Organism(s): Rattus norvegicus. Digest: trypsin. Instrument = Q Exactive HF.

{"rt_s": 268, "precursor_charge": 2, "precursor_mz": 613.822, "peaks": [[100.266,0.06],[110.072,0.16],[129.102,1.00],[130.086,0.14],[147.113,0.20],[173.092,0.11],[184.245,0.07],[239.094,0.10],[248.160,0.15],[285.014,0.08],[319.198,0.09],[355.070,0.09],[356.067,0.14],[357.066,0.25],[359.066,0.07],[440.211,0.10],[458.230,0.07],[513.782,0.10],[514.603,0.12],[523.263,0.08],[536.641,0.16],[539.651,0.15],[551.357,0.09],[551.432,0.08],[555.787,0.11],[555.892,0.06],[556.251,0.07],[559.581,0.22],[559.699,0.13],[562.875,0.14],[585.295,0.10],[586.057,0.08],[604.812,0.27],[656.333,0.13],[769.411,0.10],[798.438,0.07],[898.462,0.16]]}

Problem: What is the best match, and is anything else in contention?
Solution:
1. EAKELAHEATK (high)

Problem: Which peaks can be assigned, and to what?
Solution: 147.11 y1; 248.16 y2; 319.20 y3; 585.30 y5; 656.33 y6; 769.41 y7; 898.46 y8; 513.78 y9 2+; 129.10 y1-H2O; 130.09 y1-NH3; 440.21 b4-H2O; 173.09 a2; 604.81 parent-H2O 2+; 110.07 imm. H